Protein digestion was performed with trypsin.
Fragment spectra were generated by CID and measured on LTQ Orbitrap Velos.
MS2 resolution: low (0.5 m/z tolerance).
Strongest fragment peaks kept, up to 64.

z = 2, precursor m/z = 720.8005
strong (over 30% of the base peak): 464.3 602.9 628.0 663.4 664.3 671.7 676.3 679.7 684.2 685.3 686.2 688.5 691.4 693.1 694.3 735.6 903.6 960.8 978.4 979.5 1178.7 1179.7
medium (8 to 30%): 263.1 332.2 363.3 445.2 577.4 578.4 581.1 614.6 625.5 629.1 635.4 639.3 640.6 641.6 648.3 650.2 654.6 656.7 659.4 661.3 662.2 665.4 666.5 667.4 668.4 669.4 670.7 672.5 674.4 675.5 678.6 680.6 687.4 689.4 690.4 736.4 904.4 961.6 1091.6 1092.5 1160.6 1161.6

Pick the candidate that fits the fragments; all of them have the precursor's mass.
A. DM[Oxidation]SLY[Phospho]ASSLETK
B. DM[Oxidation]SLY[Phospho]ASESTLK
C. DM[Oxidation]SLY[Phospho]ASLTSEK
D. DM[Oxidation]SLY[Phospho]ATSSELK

Choose C, DM[Oxidation]SLY[Phospho]ASLTSEK. Matched b and y ions stand at 9 for A, 9 for B, 11 for C and 8 for D.

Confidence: 99%
Matched peaks:
mz,ion
363.3,y3
464.3,y4
577.4,y5
735.6,y7
978.4,y8
1091.6,y9
1178.7,y10
663.4,y11(2+)
263.1,b2
1160.6,y10-18
1161.6,y10-17
332.2,b3-18
445.2,b4-18
736.4,y7+i
979.5,y8+i
1092.5,y9+i
1179.7,y10+i